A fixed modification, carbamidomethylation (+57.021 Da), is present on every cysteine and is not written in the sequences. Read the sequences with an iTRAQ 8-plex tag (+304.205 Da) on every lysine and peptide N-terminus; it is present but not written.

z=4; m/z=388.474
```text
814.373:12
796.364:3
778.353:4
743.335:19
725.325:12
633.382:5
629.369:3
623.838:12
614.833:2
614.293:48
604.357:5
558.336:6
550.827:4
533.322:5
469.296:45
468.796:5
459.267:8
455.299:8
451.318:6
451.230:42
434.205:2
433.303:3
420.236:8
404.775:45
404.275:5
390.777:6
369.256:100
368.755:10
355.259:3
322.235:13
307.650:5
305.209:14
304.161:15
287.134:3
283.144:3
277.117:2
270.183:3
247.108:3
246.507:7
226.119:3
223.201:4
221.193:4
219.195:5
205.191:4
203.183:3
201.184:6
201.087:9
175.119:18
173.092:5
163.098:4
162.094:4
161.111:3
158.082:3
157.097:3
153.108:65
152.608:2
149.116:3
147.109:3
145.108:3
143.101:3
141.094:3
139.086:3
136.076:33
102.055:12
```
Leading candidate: KAEYFER
How sure: 99%
Mods: only the fixed ones
Molecular formula: C57[13C]14H111N17[15N]2O19
Intensity explained: 62%
Bond coverage: 6 of 6
Neutral mass: 1549.867 Da
Order not shown by the fragments: none
Fragment assignments: 175.119 [y1], 304.161 [y2], 451.230 [y3], 226.119 [y3^2], 614.293 [y4], 307.650 [y4^2], 743.335 [y5], 814.373 [y6], 369.256 [b1^2], 404.775 [b2^2], 469.296 [b3^2], 550.827 [b4^2], 287.134 [y2-NH3], 434.205 [y3-NH3], 725.325 [y5-H2O], 796.364 [y6-H2O], 173.092 [AE-CO internal], 201.087 [AE internal], 277.117 [FE internal], 102.055 [imm. E], 136.076 [imm. Y]

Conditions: Organism of origin: Phaeodactylum tricornutum. Recorded for this sample: material: cells. Proteolysis was carried out with trypsin. The instrument in this experiment was LTQ Orbitrap Velos.